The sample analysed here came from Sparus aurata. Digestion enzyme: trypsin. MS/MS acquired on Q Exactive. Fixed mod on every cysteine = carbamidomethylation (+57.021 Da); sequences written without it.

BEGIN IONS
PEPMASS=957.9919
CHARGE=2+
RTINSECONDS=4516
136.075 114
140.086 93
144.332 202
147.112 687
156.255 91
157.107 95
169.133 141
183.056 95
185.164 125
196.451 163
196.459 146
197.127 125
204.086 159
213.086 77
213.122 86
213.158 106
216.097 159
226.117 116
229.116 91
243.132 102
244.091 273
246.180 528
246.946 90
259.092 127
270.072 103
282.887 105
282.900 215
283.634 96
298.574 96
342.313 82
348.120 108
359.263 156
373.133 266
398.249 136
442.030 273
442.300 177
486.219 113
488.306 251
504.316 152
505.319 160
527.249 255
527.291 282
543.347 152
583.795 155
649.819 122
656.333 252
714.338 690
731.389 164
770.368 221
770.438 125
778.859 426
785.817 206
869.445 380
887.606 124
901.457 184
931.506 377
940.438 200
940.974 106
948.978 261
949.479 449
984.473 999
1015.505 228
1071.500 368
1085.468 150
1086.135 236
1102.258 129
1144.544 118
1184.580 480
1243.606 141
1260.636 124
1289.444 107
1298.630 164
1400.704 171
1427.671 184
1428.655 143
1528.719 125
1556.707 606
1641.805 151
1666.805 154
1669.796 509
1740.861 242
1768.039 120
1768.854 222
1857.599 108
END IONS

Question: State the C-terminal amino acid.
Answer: K = lysine.

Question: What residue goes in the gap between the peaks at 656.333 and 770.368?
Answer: It works out to 114.035, which fits asparagine (N) (residue mass 114.043).

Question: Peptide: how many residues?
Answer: Number of residues: 16.

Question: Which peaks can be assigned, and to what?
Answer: 147.112 [y1 +K]; 246.180 [y2 +V]; 359.263 [y3 +L]; 488.306 [y4 +E]; 731.389 [y6 +NE]; 931.506 [y8 +SL]; 398.249 [b3 +RQL]; 527.291 [b4 +E]; 656.333 [b5 +E]; 770.368 [b6 +N]; 869.445 [b7 +V]; 984.473 [b8 +D]; 1071.500 [b9 +S]; 1184.580 [b10 +L]; 1298.630 [b11 +N]; 649.819 [b11^2]; 1427.671 [b12 +E]; 714.338 [b12^2]; 1556.707 [b13 +E]; 778.859 [b13^2]; 1669.796 [b14 +L]; 1768.854 [b15 +V]; 1740.861 [y15-H2O]; 527.249 [b9-H2O^2]; 583.795 [b10-H2O^2]; 1528.719 [a13]; 1641.805 [a14]; 948.978 [precursor-H2O^2]; 949.479 [precursor-NH3^2]; 185.164 [internal LV-CO]; 213.158 [internal LV]; 216.097 [internal EN-CO]; 243.132 [internal LE]; 244.091 [internal EN]; 259.092 [internal EE]; 373.133 [internal EEN]; 486.219 [internal LEEN]

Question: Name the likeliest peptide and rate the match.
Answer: RQLEENVDSLNEELVK
ID confidence: 0.99

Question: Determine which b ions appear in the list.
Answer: b3, b4, b5, b6, b7, b8, b9, b10, b11, b12, b13, b14 and b15.